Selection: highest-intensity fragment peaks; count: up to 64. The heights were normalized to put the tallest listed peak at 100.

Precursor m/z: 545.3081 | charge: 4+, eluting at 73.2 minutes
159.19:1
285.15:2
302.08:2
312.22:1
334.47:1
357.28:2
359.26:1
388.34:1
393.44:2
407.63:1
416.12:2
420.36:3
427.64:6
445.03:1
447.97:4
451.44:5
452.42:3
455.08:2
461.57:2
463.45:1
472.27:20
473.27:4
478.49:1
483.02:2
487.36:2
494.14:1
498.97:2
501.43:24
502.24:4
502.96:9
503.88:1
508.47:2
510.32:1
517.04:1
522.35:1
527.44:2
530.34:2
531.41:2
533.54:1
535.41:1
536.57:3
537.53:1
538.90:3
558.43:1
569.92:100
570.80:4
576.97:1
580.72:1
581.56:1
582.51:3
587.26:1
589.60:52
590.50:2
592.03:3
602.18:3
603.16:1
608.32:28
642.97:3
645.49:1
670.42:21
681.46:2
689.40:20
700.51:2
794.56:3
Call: LGWDPK[+304.2071]PGEGHLDALLR [near certain]
Mods: a TMTpro tag on K6; Theoretical neutral mass: 2177.1918 Da; Mass error: +5.3 ppm; Share of listed intensity explained: 70%; Cleavages seen: 6 of 16; Organism: Homo sapiens; Order not fixed by the main ion series: D4-K6, P7-E9, G10-H11, L12-R17
Annotated peaks: 569.92 -> y13(3+) or b13(3+), 589.60 -> y11(2+), 608.32 -> y14(3+), 501.43 -> b6(2+), 670.42 -> y15(3+), 689.40 -> y16(3+), 472.27 -> y4 or b4, 447.97 -> y8(2+), 642.97 -> b9(2+), 700.51 -> y6

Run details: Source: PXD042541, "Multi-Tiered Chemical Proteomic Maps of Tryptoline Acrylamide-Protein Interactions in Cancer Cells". Material from Homo sapiens was analysed. The protease here was trypsin. Ions fragmented via CID. Fragment tolerance: 0.5 m/z.